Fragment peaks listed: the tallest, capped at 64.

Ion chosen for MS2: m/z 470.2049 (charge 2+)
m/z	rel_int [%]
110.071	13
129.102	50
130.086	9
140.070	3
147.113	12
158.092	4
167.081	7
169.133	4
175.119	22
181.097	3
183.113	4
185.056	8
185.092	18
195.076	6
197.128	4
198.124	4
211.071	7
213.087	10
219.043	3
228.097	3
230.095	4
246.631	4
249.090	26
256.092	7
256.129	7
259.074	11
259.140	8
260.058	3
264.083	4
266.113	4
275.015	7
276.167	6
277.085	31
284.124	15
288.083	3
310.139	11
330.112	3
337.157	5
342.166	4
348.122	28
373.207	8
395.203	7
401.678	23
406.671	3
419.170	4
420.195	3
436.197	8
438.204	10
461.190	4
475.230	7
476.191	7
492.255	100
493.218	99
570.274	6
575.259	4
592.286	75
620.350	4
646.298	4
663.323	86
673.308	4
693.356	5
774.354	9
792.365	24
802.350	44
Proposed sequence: M(+15.99)EAVGC(+57.02)TR (prob. 99%)
Modifications: oxidation on M1 and carbamidomethylation on C6
Molecular formula: C35H62N12O14S2
Monoisotopic mass: 938.3950 Da
Precursor mass error: +0.3 ppm
Share of listed intensity explained: 53%
Organism: Homo sapiens
Stretches of unproven order: none
Peak identities: y1 (175.119); y2 (276.167); y3 (436.197); y4 (493.218); y5 (592.286); y6 (663.323); y7 (792.365); b2 (277.085); b3 (348.122); y1-NH3 (158.092); y2-NH3 (259.140); y3-NH3 (419.170); y4-NH3 (476.191); y5-NH3 (575.259); y6-NH3 (646.298); y7-H2O (774.354); b2-CH4SO (213.087); b2-H2O (259.074); b3-CH4SO (284.124); b3-H2O (330.112); a2 (249.090); prec-CH4SO^2+ (438.204)

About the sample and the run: This one is from Homo sapiens. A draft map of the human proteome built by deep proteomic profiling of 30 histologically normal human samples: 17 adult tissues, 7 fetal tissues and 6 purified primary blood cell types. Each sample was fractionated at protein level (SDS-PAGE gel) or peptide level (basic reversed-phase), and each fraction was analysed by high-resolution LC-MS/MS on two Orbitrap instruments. Sample details: clinical group: histologically normal; time: adult; material: heart; extract: SDS-PAGE gel protein fractionation; method: gel fractionation, LTQ Orbitrap Elite; fraction: 03. Protease for the digest: trypsin. The method of fragmentation was HCD.